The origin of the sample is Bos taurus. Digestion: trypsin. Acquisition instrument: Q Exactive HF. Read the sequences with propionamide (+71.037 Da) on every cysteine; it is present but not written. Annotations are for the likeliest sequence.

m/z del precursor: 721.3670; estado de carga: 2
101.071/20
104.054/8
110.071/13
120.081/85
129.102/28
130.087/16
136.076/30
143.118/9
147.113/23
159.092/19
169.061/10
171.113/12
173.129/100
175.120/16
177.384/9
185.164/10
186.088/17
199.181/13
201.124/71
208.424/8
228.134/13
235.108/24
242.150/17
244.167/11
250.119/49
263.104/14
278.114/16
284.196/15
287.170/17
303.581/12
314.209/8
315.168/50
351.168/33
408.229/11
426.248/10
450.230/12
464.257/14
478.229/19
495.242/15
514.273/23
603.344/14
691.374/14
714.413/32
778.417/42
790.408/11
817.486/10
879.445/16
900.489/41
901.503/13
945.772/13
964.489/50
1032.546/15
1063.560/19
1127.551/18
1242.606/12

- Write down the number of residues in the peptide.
  Number of residues: 12.

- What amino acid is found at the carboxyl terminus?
  The residue is lysine (K).

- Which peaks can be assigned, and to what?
  147.113 -> y1 +K, 351.168 -> y3 +GM(+15.99), 464.257 -> y4 +L, 691.374 -> y6 +NL, 778.417 -> y7 +S, 964.489 -> y8 +W, 1127.551 -> y9 +Y, 201.124 -> b2 +SL, 315.168 -> b3 +N, 478.229 -> b4 +Y, 129.102 -> y1-H2O, 130.087 -> y1-NH3, 714.413 -> y7-CH4SO, 900.489 -> y8-CH4SO, 1063.560 -> y9-CH4SO, 173.129 -> a2, 287.170 -> a3, 143.118 -> int. LG-CO, 171.113 -> int. LG, 228.134 -> int. LN, 250.119 -> int. NY-CO, 278.114 -> int. NY, 284.196 -> int. LLG, 104.054 -> Imm-M, 136.076 -> Imm-Y, 159.092 -> Imm-W

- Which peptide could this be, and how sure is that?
  - SLNYWSNLLGM(+15.99)K: fairly high, 90%

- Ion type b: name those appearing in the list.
  b2, b3 and b4.

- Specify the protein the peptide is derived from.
  Glyoxalase domain-containing protein 4 (GLOD4, A0AAF6DM94), residues 151 to 162.